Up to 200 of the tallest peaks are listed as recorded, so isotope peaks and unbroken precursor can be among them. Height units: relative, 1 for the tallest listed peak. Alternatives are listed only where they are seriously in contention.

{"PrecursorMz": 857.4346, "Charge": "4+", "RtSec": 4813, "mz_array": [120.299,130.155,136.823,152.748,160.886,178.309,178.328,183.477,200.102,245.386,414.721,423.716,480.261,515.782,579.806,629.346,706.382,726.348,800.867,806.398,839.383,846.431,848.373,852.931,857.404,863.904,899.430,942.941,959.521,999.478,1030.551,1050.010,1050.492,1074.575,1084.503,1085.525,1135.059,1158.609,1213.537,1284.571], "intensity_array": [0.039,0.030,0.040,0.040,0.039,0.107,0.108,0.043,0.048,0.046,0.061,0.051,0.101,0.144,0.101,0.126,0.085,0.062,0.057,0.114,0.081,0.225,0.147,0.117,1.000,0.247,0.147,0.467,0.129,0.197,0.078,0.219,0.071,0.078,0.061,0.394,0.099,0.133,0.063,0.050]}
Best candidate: RAITTSSEIAQVATISAN(deam)GDEHVGNLIAQAMEK
Posterior probability: 85%
Molecular formula: C143H240N42O53S
Calculated monoisotopic mass: 3425.7097 Da
Precursor error: -0.1 ppm
Matched intensity: 63%
Bonds covered: 12 of 32
Precursor neutral mass: 3425.709 Da
Order taken from the database: R1-E8, G19-V23, G24-K33
Explained peaks: y10 = 1074.575, y15^2 = 806.398, y16^2 +N(deam) = 863.904, y17^2 +A = 899.430, y18^2 +S = 942.941, y19^2 +I = 999.478, y20^2 +T = 1050.010, y21^2 +A = 1085.525, y22^2 +V = 1135.059, b8 = 846.431, b8^2 = 423.716, b9 +I = 959.521, b9^2 = 480.261, b10 +A = 1030.551, b10^2 = 515.782, b11 +Q = 1158.609, b11^2 = 579.806, b12^2 +V = 629.346, b8-18^2 = 414.721, b14-18^2 = 706.382, b21-17^2 = 1050.492, precursor-18^4 = 852.931, internal AQ = 200.102

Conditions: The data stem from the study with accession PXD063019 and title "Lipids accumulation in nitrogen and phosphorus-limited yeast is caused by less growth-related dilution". The study covers Yarrowia lipolytica and Rhodotorula toruloides. Conditions of this sample: strain: IFO0880; material: cells; method: label-free data-dependent acquisition, Orbitrap Fusion Lumos. Digested with trypsin. Fragmentation was carried out by HCD.